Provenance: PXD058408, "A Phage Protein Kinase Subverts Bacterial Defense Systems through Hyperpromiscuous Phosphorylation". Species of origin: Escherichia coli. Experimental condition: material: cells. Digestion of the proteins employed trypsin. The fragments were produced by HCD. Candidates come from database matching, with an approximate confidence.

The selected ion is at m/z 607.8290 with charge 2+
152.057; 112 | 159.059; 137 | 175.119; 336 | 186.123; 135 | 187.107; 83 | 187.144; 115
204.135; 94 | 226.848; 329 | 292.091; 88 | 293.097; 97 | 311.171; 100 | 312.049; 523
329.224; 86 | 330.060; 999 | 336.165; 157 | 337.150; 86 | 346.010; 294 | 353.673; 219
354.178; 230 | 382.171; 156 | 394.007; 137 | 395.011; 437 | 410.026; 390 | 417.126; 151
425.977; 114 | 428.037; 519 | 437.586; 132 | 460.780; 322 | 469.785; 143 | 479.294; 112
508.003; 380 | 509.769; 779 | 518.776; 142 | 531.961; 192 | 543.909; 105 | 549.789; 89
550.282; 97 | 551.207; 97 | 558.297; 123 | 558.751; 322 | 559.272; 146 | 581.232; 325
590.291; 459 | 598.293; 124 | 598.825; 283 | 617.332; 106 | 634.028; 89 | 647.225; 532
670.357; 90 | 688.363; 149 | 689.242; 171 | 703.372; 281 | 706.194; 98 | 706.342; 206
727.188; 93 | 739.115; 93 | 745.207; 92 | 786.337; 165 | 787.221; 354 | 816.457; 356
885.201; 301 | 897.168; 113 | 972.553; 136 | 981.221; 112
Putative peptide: QNGVLISNGQGK
Match probability: 0.90
Modified residues: none
Calculated mass: 1213.6415 Da
Precursor mass error: +1.6 ppm
Protein's organism: Escherichia coli
Precursor neutral mass: 1213.643 Da
Stretches of unproven order: Q1-N2, G3-V4, S7-Q10, G11-K12
Assignments: 186.123: y2-H2O | 187.107: y2-NH3 | 204.135: y2 | 382.171: b4-NH3 | 590.291: y6 | 598.825: precursor-H2O++ | 703.372: y7 | 816.457: y8 | 972.553: y10